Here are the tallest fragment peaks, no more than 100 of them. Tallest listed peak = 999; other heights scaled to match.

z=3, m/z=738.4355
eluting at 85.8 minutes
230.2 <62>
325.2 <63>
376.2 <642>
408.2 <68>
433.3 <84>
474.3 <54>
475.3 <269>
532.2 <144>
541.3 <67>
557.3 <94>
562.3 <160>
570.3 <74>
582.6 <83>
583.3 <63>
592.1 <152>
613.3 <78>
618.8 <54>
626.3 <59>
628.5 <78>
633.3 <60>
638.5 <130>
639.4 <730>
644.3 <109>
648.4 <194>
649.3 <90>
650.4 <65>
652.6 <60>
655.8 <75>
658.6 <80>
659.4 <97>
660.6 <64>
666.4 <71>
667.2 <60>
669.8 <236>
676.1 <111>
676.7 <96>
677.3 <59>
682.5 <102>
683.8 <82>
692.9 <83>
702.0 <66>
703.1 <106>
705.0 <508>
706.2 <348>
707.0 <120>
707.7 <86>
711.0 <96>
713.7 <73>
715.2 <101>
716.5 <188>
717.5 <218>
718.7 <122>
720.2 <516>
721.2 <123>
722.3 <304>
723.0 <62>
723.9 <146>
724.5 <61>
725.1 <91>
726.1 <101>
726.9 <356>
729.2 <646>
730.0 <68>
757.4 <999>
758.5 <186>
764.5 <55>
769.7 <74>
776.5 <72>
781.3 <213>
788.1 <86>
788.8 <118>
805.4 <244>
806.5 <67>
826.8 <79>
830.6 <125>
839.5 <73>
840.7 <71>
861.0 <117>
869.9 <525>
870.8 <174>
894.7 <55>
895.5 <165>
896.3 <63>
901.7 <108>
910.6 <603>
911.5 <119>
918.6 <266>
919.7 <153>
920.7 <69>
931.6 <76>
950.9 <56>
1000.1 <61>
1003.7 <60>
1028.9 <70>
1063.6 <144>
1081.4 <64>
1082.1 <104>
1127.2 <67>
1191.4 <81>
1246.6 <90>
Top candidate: (tmt)-ANASAIPGK(ac)TILENSVK(tmt), 0.99
Share of listed intensity explained: 44% | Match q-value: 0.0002 | Source protein: PH-interacting protein (PHIP, Q8WWQ0) | Protein's organism: Homo sapiens | Observed mass: 2212.285 Da | Stretches of unproven order: A1-A5, P7-K9, E13-N14
Fragment annotation: 376.2: y1; 475.3: y2; 541.3: b9²⁺; 562.3: y3; 592.1: b10²⁺; 626.3: b5-H2O; 639.4: b11-H2O²⁺; 644.3: b5; 648.4: b11²⁺; 659.4: y4-NH3; 705.0: b12²⁺; 729.2: y11²⁺; 757.4: b6; 758.5: b6 13C; 805.4: y5; 806.5: y5 13C; 861.0: b15-H2O²⁺; 869.9: b15²⁺; 910.6: b16-H2O²⁺; 918.6: y6; 1063.6: b9-H2O

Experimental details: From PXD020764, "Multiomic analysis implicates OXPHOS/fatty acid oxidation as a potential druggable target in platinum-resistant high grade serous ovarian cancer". The material is from Homo sapiens. Conditions of this sample: material: cells; health: high grade serous ovarian cancer; extract: acetyl-lysine peptide enrichment (acetylome); multiplexed conditions: cell line pairs (platinum-sensitive and resistant), carboplatin 8 h, 24 h or vehicle, plus bridge channel. The protein sample was treated with trypsin for digestion. The instrument was Orbitrap Fusion, and the fragmentation method was CID. Fragments were measured at unit resolution, so match them within 0.5 m/z.